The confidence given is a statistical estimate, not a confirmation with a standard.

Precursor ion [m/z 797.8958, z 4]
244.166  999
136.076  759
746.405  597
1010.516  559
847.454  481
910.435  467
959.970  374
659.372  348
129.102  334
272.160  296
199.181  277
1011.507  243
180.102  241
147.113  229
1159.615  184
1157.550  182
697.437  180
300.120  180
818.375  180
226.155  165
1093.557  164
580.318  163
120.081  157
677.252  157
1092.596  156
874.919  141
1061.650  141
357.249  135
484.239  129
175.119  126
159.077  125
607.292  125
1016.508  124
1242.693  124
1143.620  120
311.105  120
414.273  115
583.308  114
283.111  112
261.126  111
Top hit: ASM(ox)ENQPHSKPLPSDIAVIM(ox)YTSGSTGLPK
Est. probability: 0.99
Modifications: oxidation on M3 and oxidation on M20 | Calculated monoisotopic mass: 3187.5530 Da | Precursor error: +0.4 ppm | Bonds covered: 15 of 29 | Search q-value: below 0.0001 | Protein match: Fatty acid CoA ligase Acsl3 (ACSL3, O95573) | Location: 266-295 | Neutral mass: 3187.554 Da | Order not fixed by the main ion series: A1-S2, M3-Q6, P7-D15, G24-T26
Assignments: 129.102: y1-H2O | 136.076: Imm-Y | 147.113: y1 | 159.077: b2 | 226.155: y2-H2O | 244.166: y2 | 261.126: int(IM(ox)) | 272.160: int(TGL) | 283.111: int(M(ox)Y-CO) | 300.120: int(PSD) | 311.105: int(M(ox)Y) | 357.249: y3 | 414.273: y4 | 484.239: int(PSDIA) | 583.308: int(PSDIAV) | 607.292: b17(3+) | 659.372: y7 | 677.252: b6 | 746.405: y8 | 818.375: b15(2+) | 847.454: y9 | 874.919: b16(2+) | 910.435: b17(2+) | 959.970: b18(2+) | 1010.516: y10 | 1016.508: b19(2+) | 1093.557: y11-CH4SO | 1157.550: y11

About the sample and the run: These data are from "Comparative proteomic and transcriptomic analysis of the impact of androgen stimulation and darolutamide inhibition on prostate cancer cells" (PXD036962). Taxon: Homo sapiens. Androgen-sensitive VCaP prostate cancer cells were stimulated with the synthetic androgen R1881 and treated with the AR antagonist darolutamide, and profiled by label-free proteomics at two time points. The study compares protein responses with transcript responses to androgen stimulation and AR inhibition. Sample conditions: strain: VCaP; material: prostate cancer cell line. Digestion of the proteins employed trypsin. Measured on Q Exactive Plus (HCD).